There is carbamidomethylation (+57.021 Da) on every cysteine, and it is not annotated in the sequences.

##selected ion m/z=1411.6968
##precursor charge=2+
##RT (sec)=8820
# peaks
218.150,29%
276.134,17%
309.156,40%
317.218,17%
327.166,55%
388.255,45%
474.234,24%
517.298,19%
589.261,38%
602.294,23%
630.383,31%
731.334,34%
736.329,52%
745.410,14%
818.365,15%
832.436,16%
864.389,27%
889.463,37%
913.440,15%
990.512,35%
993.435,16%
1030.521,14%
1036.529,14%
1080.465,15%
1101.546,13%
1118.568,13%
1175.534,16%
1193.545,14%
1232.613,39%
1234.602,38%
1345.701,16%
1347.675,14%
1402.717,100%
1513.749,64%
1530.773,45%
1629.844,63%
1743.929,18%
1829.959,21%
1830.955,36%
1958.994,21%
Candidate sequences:
1) FDPTQFQESIVQGLNQTGSDLEAVAK - 99%
PTMs: none; Chemical formula: C123H192N32O44; Calculated mass: 2821.3770 Da; Precursor error: +0.7 ppm; Share of listed intensity explained: 89%; Bond coverage: 20 of 25; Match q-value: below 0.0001; Neutral mass: 2821.379 Da; Residues whose order the peaks leave open: F1-Q5, A25-K26
Annotation: y2 at 218.150; internal-QF at 276.134; internal-PTQ-H2O at 309.156; y3 at 317.218; internal-PTQ at 327.166; y4 at 388.255; internal-PTQF at 474.234; y5 at 517.298; b5 at 589.261; internal-PTQFQ at 602.294; y6 at 630.383; internal-PTQFQE at 731.334; b6 at 736.329; y7 at 745.410; y8 at 832.436; b7 at 864.389; y9 at 889.463; y10 at 990.512; b8 at 993.435; b9 at 1080.465; y11-NH3 at 1101.546; y11 at 1118.568; b10-H2O at 1175.534; b10 at 1193.545; y12 at 1232.613; y13 at 1345.701; y14 at 1402.717; y15-NH3 at 1513.749; y15 at 1530.773; y16 at 1629.844; y18 at 1829.959; y18 13C at 1830.955; y19 at 1958.994

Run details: The biological material was derived from Dicentrarchus labrax. The sample: material: liver; time: 85 days of feeding. The peptides result from digestion with trypsin. The spectra were recorded on Q Exactive.